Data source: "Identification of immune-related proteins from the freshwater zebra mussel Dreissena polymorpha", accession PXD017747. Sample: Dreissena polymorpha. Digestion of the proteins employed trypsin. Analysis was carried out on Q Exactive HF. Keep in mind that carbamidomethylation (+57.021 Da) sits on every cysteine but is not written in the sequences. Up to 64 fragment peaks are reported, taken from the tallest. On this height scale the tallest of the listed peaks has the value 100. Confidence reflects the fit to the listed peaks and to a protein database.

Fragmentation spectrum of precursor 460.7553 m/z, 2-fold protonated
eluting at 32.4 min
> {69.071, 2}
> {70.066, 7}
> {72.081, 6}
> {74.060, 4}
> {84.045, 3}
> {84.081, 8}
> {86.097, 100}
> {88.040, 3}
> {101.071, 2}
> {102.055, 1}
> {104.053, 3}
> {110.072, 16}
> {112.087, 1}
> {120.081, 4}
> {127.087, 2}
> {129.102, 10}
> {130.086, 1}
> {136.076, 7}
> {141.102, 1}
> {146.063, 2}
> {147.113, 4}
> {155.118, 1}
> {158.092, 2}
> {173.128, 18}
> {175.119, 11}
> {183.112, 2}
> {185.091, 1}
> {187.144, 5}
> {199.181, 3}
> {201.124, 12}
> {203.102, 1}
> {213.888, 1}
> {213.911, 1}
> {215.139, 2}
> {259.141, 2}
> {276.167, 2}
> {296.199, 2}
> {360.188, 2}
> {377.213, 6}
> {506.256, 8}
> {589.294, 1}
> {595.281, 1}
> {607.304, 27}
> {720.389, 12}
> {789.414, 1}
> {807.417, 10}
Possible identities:
#1 LSITETTR | 99%
Modified residues: none | Molecular formula: C38H69N11O15 | Monoisotopic mass: 919.4975 Da | Precursor mass error: -1.5 ppm | Intensity explained: 73% | Protein: Myosin ID (DPMN_061933, A0A9D4HHM2) | Order taken from the database: none
Peak identities:
- imm L/I, 86.097
- y5, 607.304
- a2, 173.128
- y6, 720.389
- b2, 201.124
- y1, 175.119
- y7, 807.417
- y4, 506.256
- y3, 377.213
- IT-CO internal, 187.144
- imm T, 74.060
- imm E-H2O, 84.045
- y2-NH3, 259.141
- y2, 276.167
- IT internal, 215.139
- y1-NH3, 158.092
- y3-NH3, 360.188
- b2-H2O, 183.112
- b3-H2O, 296.199
- imm E, 102.055
- imm R-NH3, 112.087
- y5-H2O, 589.294
- TT internal, 203.102
- TT-H2O internal, 185.091
- y7-H2O, 789.414